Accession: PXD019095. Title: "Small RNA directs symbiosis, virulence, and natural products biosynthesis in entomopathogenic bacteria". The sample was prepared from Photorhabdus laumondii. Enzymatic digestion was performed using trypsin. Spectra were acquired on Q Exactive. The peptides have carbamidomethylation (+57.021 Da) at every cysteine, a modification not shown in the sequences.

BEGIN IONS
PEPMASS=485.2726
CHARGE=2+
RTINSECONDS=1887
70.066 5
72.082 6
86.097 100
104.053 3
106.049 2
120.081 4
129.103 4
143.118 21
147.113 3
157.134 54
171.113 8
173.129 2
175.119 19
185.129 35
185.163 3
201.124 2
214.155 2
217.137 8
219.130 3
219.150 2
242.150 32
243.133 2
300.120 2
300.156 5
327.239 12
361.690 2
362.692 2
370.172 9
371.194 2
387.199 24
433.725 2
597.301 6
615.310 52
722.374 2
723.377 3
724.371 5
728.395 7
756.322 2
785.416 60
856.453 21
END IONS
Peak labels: 175.119 y1 +R; 387.199 y3 +PD; 615.310 y5 +EV; 728.395 y6 +I; 785.416 y7 +G; 856.453 y8 +A; 185.129 b2 +LA; 242.150 b3 +G; 370.172 y3-NH3; 597.301 y5-H2O; 157.134 a2; 214.155 a3; 143.118 internal GI-CO; 171.113 internal GI; 243.133 internal IE; 300.156 internal GIE; 371.194 internal AGIE; 70.066 imm P; 72.082 imm V; 86.097 imm L/I
Best match: LAGIEVPDR
Certainty: 99%
PTMs: none
Theoretical neutral mass: 968.5291 Da
Matched intensity: 87%
Cleavages seen: 6 of 8
Species: Photorhabdus laumondii
Precursor neutral mass: 968.531 Da